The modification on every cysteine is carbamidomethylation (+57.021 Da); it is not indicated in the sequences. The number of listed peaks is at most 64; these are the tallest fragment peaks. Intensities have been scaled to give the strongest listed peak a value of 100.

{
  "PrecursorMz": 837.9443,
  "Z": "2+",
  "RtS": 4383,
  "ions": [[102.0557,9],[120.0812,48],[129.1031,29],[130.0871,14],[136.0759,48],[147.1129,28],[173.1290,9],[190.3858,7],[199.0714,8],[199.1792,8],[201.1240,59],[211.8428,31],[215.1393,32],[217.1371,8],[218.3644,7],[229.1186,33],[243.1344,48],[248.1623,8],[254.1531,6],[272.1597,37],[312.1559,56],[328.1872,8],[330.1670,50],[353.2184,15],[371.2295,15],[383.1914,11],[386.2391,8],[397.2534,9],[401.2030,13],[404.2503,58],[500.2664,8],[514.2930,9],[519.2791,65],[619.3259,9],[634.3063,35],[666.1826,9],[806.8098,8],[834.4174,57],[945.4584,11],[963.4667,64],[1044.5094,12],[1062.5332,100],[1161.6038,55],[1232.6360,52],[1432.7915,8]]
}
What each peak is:
147.1129 y1+ +K
404.2503 y4+ +GTV
519.2791 y5+ +N[+0.9840]
634.3063 y6+ +D
834.4174 y8+ +SI
963.4667 y9+ +E
1062.5332 y10+ +V
1161.6038 y11+ +V
1232.6360 y12+ +A
243.1344 b2+ +LE
330.1670 b3+ +S
514.2930 b5+ +LA
129.1031 y1-H2O+
130.0871 y1-NH3+
386.2391 y4-H2O+
945.4584 y9-H2O+
312.1559 b3-H2O+
215.1393 a2+
173.1290 internal-SL-CO
201.1240 internal-SL
229.1186 internal-VE
272.1597 internal-SLA
328.1872 internal-VVE
371.2295 internal-SLAV
401.2030 internal-ESLA
102.0557 immonium E
Top hit: LESLAVVESIDN[+0.9840]GTVK
Match confidence: 99%
PTMs: deamidation on N12
Elemental formula: C72H123N17O28
Calculated monoisotopic mass: 1673.8723 Da
Precursor error: +1.0 ppm
Explained intensity: 78%
Protein match: Xanthine phosphoribosyltransferase (xpt, Q185K4)
Protein positions: 173-188
Observed mass: 1673.874 Da

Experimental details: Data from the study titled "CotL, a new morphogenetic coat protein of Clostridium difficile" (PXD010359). The specimen is from Clostridioides difficile 630. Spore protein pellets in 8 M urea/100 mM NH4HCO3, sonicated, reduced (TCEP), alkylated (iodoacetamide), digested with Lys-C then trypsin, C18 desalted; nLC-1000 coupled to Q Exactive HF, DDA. Protease: trypsin. Fragmentation was carried out by HCD, with Q Exactive HF as the instrument.